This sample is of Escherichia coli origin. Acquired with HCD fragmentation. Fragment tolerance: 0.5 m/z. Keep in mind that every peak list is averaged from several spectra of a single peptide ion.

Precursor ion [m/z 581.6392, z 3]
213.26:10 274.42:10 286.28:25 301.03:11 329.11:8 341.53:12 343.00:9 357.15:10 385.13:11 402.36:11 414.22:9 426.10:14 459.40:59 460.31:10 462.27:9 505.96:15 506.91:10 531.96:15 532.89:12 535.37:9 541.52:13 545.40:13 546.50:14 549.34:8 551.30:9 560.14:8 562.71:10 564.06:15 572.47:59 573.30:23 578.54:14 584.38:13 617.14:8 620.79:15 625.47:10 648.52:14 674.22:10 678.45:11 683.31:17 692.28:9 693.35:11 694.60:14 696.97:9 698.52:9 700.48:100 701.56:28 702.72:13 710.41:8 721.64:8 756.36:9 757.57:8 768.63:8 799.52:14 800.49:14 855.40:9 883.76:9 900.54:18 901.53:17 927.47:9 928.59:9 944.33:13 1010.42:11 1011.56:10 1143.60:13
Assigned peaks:
mz,ion
274.42,y2 +VR
402.36,y3 +Q
459.40,y4 +G
700.48,y6 +QL
799.52,y7 +V
900.54,y8 +T
1143.60,y10 +DQ
286.28,b3 +AVD
357.15,b4 +A
414.22,b5 +G
944.33,b10
572.47,y5 or y10²⁺
460.31,y4+i
701.56,y6+i
Interpretation: AVDAGSVDQTVQLGQVR
Estimated probability: 99%
Monoisotopic mass: 1741.8959 Da
Matched intensity: 40%
Bond coverage: 10 of 16
Species: Escherichia coli
Residues the ladder does not order: A1-D3, S6-V7, D8-Q9, Q12-L13, V16-R17